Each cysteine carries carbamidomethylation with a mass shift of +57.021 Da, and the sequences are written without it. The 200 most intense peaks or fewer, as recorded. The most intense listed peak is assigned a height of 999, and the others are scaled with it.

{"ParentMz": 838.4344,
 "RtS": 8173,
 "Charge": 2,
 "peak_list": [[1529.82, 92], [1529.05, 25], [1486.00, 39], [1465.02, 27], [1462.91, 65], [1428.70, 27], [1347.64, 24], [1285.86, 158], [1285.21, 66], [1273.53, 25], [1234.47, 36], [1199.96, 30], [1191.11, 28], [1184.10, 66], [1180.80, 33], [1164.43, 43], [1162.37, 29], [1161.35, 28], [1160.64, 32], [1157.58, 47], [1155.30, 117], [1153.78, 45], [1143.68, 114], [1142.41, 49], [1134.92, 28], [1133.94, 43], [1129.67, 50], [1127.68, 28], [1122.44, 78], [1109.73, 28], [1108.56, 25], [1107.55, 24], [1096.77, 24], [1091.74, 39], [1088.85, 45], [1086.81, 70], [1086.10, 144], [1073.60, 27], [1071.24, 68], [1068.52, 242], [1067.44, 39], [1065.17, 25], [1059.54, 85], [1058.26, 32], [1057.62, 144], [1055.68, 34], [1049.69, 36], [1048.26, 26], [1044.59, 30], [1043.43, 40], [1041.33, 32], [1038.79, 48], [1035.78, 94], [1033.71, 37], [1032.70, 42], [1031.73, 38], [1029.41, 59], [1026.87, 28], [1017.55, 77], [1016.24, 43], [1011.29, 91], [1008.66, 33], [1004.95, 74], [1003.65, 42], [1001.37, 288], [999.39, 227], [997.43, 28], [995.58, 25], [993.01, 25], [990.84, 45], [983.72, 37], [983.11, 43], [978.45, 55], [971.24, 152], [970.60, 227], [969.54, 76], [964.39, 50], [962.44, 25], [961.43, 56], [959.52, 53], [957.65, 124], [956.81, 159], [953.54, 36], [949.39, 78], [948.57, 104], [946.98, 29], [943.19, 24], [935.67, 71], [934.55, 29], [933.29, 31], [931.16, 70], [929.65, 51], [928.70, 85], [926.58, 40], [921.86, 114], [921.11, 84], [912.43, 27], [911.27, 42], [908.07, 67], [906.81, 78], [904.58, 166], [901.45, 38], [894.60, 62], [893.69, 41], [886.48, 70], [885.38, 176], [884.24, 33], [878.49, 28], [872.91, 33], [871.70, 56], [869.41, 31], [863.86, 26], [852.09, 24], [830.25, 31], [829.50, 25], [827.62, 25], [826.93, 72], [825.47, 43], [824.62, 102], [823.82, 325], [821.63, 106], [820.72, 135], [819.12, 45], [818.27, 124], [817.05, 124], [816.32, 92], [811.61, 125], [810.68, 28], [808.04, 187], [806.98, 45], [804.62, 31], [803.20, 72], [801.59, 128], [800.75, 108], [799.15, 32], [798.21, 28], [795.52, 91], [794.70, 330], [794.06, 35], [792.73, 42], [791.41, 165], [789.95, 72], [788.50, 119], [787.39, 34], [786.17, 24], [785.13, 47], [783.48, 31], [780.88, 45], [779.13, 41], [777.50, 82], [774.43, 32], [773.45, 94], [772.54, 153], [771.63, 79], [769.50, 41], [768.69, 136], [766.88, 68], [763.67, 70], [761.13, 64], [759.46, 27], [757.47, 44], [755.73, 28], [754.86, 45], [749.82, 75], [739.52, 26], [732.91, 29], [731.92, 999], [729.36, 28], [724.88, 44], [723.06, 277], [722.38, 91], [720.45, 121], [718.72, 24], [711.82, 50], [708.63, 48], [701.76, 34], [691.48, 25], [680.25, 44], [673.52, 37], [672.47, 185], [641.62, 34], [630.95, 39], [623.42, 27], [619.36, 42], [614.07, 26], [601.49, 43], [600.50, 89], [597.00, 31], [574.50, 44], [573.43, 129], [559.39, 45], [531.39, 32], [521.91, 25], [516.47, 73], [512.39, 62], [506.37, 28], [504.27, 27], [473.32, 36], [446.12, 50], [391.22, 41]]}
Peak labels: 391.22 = y3, 531.39 = b5, 573.43 = y10(2+), 619.36 = y5, 720.45 = y6, 731.92 = y13(2+), 772.54 = b7, 773.45 = b7 iso1, 788.50 = y14(2+), 791.41 = y7, 904.58 = y8, 956.81 = b9, 957.65 = b9 iso1, 1057.62 = b10, 1285.86 = b12, 1462.91 = y13, 1529.82 = b14
Proposed peptide: (+43.01)-GLPGYQILATDIDEK (confidence 0.90)
Chemical formula: C74H118N18O26
Mass error: +4.6 ppm
Backbone bonds with an ion: 9 of 14
From protein: Chemotaxis protein methyltransferase (cheR, P31105)
Position in protein: 120-134
Measured neutral mass: 1674.854 Da

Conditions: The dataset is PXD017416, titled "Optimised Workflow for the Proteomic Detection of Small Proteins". The sample originates from Bacillus subtilis subsp. subtilis str. 168. Experimental condition: strain: 168 trp+; material: cells; extract: Lys-C digest; method: LTQ Orbitrap Elite, CID. Tandem mass spectra were obtained by CID. The fragment scans are low resolution (about ±0.5 m/z).